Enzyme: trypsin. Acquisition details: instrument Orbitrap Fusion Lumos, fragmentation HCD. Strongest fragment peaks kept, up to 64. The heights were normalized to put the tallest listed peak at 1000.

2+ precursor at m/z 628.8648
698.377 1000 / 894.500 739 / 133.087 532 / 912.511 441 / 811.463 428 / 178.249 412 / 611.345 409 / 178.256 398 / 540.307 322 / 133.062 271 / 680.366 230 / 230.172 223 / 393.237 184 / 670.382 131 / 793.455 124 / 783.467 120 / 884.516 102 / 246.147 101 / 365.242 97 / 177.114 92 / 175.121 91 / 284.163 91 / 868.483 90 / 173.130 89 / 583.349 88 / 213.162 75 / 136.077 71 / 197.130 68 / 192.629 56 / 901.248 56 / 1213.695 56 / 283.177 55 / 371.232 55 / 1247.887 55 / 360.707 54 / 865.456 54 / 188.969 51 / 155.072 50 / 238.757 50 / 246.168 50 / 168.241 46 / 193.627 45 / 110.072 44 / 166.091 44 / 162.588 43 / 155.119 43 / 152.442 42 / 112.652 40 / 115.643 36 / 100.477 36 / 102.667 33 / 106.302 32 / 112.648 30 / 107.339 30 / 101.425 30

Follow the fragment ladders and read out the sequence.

At charge 2+, a precursor m/z of 628.8648 gives a neutral mass of 1255.715 Da.

b series, read from the N-terminus, beginning at a proton (1.007):
b1 393.237: +392.230 = Y with the terminal +229.16
b2 540.307: +147.070 = F
b3 611.345: +71.038 = A
b4 698.377: +87.032 = S
b5 811.463: +113.086 = L/I
b6 912.511: +101.048 = T
Beyond the last b ion, up to the whole peptide (MH+, less water): 326.20 = residues not identified by this step

Combined: (+229.16)-YFASLT{326.20}. These steps give only the mass of each gap. I and L are not distinguished.

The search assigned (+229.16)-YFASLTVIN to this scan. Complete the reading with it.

Gap 326.20 -> VIN (326.195)
Whole peptide: calculated 1255.702 Da, measured 1255.715.

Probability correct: 0.99
Fragment ions: 133.06 = y(1) | 136.08 = imm. Y | 213.16 = internal-VI | 230.17 = tag ion | 246.15 = y(2) | 365.24 = a(1) | 393.24 = b(1) | 540.31 = b(2) | 583.35 = a(3) | 611.35 = b(3) | 670.38 = a(4) | 680.37 = b(4)-H2O | 698.38 = b(4) | 783.47 = a(5) | 793.46 = b(5)-H2O | 811.46 = b(5) | 884.52 = a(6) | 894.50 = b(6)-H2O | 912.51 = b(6)